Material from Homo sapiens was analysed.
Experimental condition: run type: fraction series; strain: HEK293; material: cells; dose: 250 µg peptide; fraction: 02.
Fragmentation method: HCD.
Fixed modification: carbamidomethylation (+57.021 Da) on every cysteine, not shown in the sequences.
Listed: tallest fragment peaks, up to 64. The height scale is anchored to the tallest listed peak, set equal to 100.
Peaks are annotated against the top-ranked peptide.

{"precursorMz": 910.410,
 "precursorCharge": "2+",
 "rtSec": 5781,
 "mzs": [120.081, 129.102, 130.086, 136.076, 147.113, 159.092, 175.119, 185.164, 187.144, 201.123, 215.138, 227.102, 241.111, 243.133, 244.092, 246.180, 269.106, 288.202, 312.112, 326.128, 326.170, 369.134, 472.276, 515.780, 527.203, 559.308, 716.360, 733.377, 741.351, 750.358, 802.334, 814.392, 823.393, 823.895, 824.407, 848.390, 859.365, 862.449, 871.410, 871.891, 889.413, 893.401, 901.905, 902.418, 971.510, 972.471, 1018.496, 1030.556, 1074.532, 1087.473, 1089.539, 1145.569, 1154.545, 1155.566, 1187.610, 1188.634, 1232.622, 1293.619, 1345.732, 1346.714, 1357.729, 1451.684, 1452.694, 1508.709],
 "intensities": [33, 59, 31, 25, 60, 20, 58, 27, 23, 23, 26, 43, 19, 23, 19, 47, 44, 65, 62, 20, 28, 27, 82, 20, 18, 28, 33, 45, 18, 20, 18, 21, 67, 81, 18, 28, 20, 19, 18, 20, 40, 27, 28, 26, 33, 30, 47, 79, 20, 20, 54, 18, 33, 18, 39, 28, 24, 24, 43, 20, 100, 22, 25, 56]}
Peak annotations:
147.113	y1
246.180	y2
472.276	y4
559.308	y5
733.377	y7
848.390	y8
1018.496	y10
1089.539	y11
1293.619	y13
1451.684	y15
1508.709	y16
823.393	y17²⁺
312.112	b2
369.134	b3
527.203	b5
802.334	b8
859.365	b9
1087.473	b11
129.102	y1-H2O
130.086	y1-NH3
716.360	y7-NH3
814.392	y17-H2O²⁺
901.905	p-NH3²⁺
326.170	int. PEV
120.081	immonium F
823.895	y17²⁺ isotope
1452.694	y15 isotope
Ranked matches: {"[Carbamyl]-MHGGTGFAGIDSSSPEVK": 0.99}
Modifications: carbamylation on the N-terminus
Explained intensity: 48%
Bonds covered: 13 of 17
Protein's organism: Homo sapiens
Precursor neutral mass: 1818.805 Da